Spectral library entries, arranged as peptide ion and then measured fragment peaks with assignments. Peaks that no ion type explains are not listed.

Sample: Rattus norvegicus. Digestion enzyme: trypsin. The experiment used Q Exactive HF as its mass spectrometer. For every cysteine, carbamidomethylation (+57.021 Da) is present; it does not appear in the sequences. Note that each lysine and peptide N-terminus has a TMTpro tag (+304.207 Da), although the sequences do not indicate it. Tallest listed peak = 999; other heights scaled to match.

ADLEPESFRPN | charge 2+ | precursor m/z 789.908
• 120.081 → 38 [immonium F]
• 230.113 → 88 [y2]
• 305.214 → 33 [tag ion]
• 314.135 → 16 [internal PES]
• 348.257 → 22 [a1]
• 369.188 → 15 [y3-NH3]
• 376.251 → 55 [b1]
• 491.278 → 141 [b2]
• 603.289 → 30 [y5-NH3]
• 604.362 → 53 [b3]
• 617.304 → 22 [internal PESFR]
• 620.315 → 85 [y5]
• 705.410 → 33 [a4]
• 733.405 → 245 [b4]
• 780.902 → 22 [prec-H2O 2+]
• 829.383 → 107 [y7-NH3]
• 846.410 → 291 [y7]
• 959.501 → 48 [b6]
• 975.452 → 34 [y8]
• 1028.521 → 17 [b7-H2O]
• 1046.533 → 21 [b7]
• 1071.511 → 86 [y9-NH3]
• 1088.537 → 250 [y9]
• 1186.536 → 31 [y10-NH3]
• 1203.564 → 65 [y10]
• 1321.705 → 26 [a9]
• 1332.679 → 34 [b9-NH3]
• 1349.702 → 103 [b9]
• 1446.754 → 16 [b10]
• 1578.807 → 999 [prec]
ID confidence: very strong

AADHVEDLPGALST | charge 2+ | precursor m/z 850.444
• 110.071 → 80 [immonium H]
• 226.119 → 178 [internal PGA]
• 305.214 → 35 [tag ion]
• 339.203 → 54 [internal LPGA]
• 545.293 → 103 [y6]
• 671.380 → 48 [a4]
• 699.374 → 279 [b4]
• 798.443 → 142 [b5]
• 927.486 → 119 [b6]
• 1024.504 → 49 [b7-H2O]
• 1042.512 → 999 [b7]
• 1127.602 → 108 [a8]
• 1155.596 → 300 [b8]
• 1252.644 → 34 [b9]
• 1309.671 → 106 [b10]
• 1380.708 → 49 [b11]
ID confidence: very strong